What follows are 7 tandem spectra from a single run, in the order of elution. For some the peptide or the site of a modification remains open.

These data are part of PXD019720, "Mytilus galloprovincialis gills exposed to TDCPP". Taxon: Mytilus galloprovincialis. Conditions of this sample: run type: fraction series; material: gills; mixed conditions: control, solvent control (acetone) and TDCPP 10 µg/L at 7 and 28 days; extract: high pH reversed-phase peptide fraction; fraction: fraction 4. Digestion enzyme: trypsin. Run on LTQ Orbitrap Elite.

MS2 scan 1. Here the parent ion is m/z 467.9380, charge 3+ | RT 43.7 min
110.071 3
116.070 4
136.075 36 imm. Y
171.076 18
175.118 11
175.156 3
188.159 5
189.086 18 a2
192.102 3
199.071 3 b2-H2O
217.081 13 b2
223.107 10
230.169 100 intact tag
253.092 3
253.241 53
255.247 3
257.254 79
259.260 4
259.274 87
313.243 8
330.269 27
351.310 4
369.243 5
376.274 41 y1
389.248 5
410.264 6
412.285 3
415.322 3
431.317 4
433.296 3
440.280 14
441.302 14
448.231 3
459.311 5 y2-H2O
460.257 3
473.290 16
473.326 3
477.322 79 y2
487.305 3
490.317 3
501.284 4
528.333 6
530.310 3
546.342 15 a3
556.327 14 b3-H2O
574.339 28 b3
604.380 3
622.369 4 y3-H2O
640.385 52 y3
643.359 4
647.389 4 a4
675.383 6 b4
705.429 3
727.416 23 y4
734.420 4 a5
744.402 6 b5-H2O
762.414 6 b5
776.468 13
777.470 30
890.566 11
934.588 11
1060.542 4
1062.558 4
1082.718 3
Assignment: TDK[+229.1629]TSYTK[+229.1629] (prob. 99%)
Formula: C56[13C]8H106N12[15N]2O20 | Protein: Enolase-phosphatase E1 (MGAL_10B007810, A0A8B6D901) | Species: Mytilus galloprovincialis | Order not shown by the fragments: T1-D2

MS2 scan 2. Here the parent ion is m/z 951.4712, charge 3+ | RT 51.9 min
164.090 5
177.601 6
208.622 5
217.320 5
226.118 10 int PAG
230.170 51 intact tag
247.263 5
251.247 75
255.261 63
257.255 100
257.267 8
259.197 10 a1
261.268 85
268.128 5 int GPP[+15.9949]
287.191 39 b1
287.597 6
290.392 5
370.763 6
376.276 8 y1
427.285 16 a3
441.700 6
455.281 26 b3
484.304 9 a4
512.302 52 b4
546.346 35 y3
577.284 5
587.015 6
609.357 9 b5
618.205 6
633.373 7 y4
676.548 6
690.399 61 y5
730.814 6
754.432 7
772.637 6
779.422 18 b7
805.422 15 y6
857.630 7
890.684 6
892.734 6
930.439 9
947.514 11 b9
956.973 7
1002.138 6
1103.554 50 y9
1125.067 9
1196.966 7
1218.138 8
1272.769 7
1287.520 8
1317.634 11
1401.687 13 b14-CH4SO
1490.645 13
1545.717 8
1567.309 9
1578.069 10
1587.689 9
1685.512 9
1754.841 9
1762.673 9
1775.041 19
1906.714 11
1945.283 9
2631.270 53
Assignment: [+229.1629]-GPAGPP[+15.9949]GPAGM[+15.9949]QGEAGRP[+15.9949]GQDGSP[+15.9949]GK[+229.1629] (prob. 35%)

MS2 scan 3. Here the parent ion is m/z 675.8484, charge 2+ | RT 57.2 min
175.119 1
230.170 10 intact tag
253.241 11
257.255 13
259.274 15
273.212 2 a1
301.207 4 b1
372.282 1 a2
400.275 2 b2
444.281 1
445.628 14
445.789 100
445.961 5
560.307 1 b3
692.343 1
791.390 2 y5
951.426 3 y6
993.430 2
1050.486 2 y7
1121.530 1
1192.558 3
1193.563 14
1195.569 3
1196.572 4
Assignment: [+229.1629]-AVC[+57.0215]C[+57.0215]T[-18.0106]DGK[+229.1629] (prob. 30%); alternatively [+229.1629]-AVC[+57.0215]C[+57.0215]TD[-18.0106]GK[+229.1629] (prob. 5%)
Same sequence; the site is what is uncertain.

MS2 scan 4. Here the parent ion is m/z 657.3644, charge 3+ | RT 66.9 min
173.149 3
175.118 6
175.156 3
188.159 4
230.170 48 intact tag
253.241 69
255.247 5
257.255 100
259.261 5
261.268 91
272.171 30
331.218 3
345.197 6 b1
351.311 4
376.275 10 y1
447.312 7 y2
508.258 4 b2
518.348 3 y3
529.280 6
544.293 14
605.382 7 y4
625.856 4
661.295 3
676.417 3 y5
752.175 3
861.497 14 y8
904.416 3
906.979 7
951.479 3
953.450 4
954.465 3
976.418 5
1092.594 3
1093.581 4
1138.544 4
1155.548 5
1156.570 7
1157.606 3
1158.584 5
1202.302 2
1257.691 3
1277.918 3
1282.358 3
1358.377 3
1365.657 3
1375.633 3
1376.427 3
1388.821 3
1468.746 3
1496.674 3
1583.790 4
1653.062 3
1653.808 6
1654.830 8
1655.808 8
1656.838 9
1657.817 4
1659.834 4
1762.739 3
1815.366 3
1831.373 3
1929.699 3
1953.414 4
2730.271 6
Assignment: [+229.1629]-DYK[+229.1629]EN[+0.9840]GGAASAAK[+229.1629] (prob. 90%)
Formula: C77[13C]12H143N18[15N]3O28 | Protein: High mobility group protein B1 (MGAL_10B052836, A0A8B6BX65) | Species: Mytilus galloprovincialis | Order not shown by the fragments: K3-N5, G6-A8

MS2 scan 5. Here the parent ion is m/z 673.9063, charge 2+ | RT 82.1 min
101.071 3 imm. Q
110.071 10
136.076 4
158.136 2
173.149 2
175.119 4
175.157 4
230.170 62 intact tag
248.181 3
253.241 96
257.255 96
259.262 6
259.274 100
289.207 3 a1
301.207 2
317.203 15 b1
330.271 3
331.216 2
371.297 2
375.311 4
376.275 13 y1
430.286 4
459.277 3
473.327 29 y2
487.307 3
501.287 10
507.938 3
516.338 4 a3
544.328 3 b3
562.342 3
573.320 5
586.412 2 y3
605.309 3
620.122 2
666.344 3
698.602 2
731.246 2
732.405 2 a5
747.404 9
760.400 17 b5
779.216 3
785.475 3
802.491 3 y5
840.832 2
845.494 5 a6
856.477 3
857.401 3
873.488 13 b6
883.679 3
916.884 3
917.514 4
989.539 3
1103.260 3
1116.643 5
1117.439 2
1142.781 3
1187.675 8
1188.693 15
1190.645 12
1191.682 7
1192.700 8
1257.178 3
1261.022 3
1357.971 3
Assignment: [+229.1629]-SQVESLPK[+229.1629] with an M+1 precursor (prob. 70%)

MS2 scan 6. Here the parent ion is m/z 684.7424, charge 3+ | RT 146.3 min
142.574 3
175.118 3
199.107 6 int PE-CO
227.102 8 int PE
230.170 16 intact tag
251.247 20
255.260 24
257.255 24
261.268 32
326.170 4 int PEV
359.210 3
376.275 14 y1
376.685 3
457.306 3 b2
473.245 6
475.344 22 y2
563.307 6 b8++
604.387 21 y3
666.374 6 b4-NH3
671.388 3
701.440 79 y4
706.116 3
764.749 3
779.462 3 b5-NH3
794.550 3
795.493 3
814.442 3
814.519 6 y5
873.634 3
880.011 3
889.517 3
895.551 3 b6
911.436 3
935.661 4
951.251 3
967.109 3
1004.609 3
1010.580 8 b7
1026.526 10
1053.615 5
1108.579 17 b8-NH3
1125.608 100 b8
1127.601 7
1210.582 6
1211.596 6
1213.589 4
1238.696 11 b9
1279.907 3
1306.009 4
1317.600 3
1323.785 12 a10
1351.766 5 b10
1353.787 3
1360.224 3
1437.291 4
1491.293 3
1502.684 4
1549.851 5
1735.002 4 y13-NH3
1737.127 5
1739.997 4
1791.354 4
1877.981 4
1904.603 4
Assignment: [+229.1629]-ARPEIVDDILPEVK[+229.1629] (prob. 99%)
Formula: C87[13C]8H160N20[15N]2O27 | Order not shown by the fragments: A1-R2, P3-V6

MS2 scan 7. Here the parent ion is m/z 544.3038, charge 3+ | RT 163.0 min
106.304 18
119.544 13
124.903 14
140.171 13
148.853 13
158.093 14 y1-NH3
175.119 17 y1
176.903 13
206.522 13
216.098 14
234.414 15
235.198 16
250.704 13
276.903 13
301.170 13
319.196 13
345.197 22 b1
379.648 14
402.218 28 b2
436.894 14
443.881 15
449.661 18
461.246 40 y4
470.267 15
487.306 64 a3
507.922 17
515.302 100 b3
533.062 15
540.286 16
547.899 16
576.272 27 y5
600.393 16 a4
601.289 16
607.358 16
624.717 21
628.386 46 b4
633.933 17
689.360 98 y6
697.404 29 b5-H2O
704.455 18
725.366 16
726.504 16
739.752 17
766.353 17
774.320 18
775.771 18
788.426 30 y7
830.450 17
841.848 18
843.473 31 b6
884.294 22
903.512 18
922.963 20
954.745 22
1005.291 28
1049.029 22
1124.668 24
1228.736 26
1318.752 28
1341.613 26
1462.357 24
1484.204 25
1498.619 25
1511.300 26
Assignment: [+229.1629]-N[+0.9840]GILSQVLDQSAR (prob. 99%)
Formula: C66[13C]4H120N19[15N]O24 | Protein: Programmed cell death protein 5 (MGAL_10B083068, A0A8B6E3F1) | Species: Mytilus galloprovincialis | Order not shown by the fragments: S5-Q6, Q10-A12